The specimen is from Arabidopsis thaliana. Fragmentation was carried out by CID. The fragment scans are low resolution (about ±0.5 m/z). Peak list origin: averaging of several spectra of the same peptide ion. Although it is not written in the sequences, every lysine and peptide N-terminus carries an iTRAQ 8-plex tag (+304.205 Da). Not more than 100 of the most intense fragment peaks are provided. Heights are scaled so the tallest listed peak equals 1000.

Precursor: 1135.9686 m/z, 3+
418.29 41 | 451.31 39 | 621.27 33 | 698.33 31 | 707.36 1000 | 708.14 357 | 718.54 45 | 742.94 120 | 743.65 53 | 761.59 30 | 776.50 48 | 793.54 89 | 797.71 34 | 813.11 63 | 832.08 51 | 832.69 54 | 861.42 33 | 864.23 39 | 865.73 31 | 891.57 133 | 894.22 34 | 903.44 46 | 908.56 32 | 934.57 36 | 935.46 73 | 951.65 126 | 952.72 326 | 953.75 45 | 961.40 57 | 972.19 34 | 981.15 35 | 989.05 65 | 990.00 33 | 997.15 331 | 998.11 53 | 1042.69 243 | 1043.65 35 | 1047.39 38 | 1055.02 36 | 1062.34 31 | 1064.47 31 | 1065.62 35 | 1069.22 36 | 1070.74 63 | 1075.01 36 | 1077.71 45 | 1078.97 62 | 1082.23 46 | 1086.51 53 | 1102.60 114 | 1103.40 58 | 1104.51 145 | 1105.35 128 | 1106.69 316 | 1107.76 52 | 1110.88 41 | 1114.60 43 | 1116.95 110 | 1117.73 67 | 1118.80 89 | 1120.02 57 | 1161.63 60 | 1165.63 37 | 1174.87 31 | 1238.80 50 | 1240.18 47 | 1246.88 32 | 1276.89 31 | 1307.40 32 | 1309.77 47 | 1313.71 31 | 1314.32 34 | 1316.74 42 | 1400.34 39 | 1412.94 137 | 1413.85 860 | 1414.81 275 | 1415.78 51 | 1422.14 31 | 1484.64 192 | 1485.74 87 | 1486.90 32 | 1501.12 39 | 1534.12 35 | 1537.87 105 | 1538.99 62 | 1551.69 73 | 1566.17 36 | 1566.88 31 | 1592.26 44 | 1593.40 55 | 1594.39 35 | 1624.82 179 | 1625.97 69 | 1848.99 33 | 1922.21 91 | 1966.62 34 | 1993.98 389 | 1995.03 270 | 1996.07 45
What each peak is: y(1) = 451.31 | y(4) = 793.54 | y(7) = 1106.69 | y(9) = 1316.74 | y(10) = 1413.85 | y(10)++ = 707.36 | y(11)++ = 742.94 | y(14)++ = 891.57 | b(1) = 418.29 | b(5) = 718.54 | b(6) = 832.69 | b(8) = 1042.69 | b(10) = 1238.80 | b(11) = 1309.77 | b(13) = 1537.87 | b(14)++ = 813.11 | b(17) = 1922.21 | b(18)++ = 997.15 | b(24)++ = 1307.40 | y(4)-NH3 = 776.50 | y(12)-NH3 = 1566.88 | b(17)-H2O++ = 952.72 | b(8) M+1 = 1043.65 | y(7) M+1 = 1107.76 | y(10) M+1 = 1414.81 | b(13) M+1 = 1538.99
Match: IGAATNPIPVADISPTVAPPIPSEPMNK
How sure: very high
Other contenders: none
Calculated mass: 3404.8839 Da
Backbone bonds with an ion: 14 of 27